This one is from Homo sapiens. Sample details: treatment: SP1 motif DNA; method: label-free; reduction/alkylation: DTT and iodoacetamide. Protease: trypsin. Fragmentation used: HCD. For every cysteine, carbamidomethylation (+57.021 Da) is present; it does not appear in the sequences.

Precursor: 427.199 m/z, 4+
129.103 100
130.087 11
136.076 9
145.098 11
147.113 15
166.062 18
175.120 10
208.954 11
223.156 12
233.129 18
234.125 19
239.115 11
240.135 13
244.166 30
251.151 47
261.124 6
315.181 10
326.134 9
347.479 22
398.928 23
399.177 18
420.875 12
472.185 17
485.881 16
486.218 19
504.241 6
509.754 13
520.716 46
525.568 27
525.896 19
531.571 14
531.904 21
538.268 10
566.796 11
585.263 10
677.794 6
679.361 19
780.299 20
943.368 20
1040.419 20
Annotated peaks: y1 147.11, y7 780.30, y8 943.37, y8^2+ 472.19, y9 1040.42, y9^2+ 520.72, y12^2+ 677.79, y13^3+ 485.88, y14^3+ 531.57, y14^4+ 398.93, b2 251.15, b5 538.27, y1-H2O 129.10, y1-NH3 130.09, a2 223.16, imm. Y 136.08, y14^4+ 13C 399.18, y13^3+ 13C 486.22, y14^3+ 13C 531.90
Best match: IHTGEKPYGCAQCGK (75%); else IHTGEKPYACGQCGK (5%)
Different peptides fit this precursor.